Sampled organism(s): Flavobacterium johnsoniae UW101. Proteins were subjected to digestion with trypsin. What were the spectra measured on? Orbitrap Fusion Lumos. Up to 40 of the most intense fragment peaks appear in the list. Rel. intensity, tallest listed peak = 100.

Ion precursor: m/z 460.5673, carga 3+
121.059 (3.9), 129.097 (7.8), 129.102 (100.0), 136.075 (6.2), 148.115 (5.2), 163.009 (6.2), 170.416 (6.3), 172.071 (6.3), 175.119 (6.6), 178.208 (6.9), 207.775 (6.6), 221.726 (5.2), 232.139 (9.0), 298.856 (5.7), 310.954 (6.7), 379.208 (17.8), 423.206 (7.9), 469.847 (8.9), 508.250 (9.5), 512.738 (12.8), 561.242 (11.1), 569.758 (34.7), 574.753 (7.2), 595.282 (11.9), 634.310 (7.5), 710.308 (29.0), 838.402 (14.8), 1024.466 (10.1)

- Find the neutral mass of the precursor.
  Multiplying (m/z − 1.00728) by 3 gives a neutral mass of 1378.680 Da.

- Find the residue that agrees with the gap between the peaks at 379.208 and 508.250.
  The observed gap, 129.042, agrees with the residue mass of glutamate (E), 129.043.

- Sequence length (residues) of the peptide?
  Residues: 12.

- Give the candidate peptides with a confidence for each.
  LKNGEKDSEFGR
Estimated confidence: high, 99%

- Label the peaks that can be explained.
  172.071 is int NG, 175.119 is y1, 232.139 is y2, 379.208 is y3, 508.250 is y4, 512.738 is y9(2+), 561.242 is y10-NH3(2+), 569.758 is y10(2+), 595.282 is y5, 710.308 is y6, 838.402 is y7, 1024.466 is y9

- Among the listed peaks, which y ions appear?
  y1, y2, y3, y4, y5, y6, y7, y9 and y10.